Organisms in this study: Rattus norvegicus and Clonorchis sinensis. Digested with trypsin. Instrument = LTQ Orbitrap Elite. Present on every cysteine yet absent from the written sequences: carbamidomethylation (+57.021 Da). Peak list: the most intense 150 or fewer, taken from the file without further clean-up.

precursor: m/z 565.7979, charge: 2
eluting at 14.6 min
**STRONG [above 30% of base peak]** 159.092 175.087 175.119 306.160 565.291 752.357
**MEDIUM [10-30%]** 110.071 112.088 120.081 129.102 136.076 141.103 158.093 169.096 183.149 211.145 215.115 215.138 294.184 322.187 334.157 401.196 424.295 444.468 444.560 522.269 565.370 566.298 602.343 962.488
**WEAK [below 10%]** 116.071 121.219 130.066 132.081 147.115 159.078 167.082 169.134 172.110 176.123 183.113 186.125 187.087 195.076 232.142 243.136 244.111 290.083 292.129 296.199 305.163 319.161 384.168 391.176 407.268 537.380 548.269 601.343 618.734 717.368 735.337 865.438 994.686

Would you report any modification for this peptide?
No modification to report.

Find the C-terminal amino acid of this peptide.
It is arginine (R).

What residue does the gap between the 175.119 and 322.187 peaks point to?
The residue mass of phenylalanine (F) is 147.068, which matches the gap of 147.068.

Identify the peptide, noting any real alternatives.
PAPITEAEFR
Conf.: 0.99

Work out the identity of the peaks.
immonium R-NH3: 112.088
immonium F: 120.081
a2: 141.103
y1-NH3: 158.093
b2: 169.096
y1: 175.119
y1 M+1: 176.123
y2-NH3: 305.163
y2: 322.187
y4: 522.269
y6-NH3: 735.337
y6: 752.357
y7: 865.438
y8: 962.488

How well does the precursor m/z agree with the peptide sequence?
Calculated m/z: 565.7957; error: +4.0 ppm.

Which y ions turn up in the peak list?
y1, y2, y4, y6, y7 and y8.

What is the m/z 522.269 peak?
m/z 522.269 is labelled y4, which refers to the last 4 residues (AEFR), charge 1+.

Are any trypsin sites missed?
No.